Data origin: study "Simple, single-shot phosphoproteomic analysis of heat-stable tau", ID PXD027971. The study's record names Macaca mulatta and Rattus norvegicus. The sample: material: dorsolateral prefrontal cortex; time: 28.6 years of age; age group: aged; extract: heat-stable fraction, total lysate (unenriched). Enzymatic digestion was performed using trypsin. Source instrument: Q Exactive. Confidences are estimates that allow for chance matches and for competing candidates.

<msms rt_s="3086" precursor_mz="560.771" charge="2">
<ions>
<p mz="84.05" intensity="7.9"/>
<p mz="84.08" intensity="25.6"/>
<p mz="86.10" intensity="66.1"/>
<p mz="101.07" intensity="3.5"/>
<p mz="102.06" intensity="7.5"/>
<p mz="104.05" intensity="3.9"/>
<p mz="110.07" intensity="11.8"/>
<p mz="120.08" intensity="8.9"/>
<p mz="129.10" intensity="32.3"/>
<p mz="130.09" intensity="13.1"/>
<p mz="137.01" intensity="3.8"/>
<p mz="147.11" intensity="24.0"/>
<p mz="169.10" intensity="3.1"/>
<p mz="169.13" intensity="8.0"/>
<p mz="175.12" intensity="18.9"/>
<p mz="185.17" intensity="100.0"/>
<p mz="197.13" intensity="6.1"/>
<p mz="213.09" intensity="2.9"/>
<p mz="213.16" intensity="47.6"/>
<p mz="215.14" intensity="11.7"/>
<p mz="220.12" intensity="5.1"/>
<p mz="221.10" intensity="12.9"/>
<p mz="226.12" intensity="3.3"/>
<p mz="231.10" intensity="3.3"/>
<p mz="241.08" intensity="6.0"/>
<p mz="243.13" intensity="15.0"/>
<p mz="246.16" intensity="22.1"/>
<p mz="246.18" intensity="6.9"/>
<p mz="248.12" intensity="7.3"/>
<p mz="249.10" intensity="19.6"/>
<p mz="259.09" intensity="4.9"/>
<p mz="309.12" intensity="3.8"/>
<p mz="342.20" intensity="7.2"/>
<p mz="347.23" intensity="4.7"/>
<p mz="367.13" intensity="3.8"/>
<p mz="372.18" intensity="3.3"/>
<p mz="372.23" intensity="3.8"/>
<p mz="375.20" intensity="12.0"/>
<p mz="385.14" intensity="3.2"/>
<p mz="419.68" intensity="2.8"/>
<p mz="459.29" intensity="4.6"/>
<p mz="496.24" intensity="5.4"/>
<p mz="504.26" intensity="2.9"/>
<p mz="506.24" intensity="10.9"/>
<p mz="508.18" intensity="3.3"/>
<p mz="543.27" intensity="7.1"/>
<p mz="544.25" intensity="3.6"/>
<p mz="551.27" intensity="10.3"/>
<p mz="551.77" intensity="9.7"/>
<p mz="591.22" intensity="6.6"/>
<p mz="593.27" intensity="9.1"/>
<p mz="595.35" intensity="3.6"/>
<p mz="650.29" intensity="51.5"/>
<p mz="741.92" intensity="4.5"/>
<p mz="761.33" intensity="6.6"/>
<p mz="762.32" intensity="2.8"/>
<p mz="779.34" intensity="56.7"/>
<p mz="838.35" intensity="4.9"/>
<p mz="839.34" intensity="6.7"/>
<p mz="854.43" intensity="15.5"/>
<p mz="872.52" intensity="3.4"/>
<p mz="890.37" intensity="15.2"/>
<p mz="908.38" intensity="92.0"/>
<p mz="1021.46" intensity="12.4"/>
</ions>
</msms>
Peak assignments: 185.17 is a2, 908.38 is y8, 86.10 is immonium L/I, 779.34 is y7, 650.29 is y6, 213.16 is b2, 246.16 is y2, 175.12 is y1, 890.37 is y8-18, 243.13 is int. LE, 1021.46 is y9, 375.20 is y3, 215.14 is int. LE-28, 506.24 is y4, 551.77 is precursor-18(2+), 593.27 is y5, 84.05 is immonium E-18, 102.06 is immonium E, 342.20 is b3, 761.33 is y7-18, 241.08 is int. EE-18, 259.09 is int. EE, 104.05 is immonium M, 372.18 is int. LEE, 231.10 is int. EE-28
Matches:
1. VLEEGSMEAR, almost certain
Calculated monoisotopic mass: 1119.5230 Da | Bonds covered: 9 of 9 | Precursor neutral mass: 1119.527 Da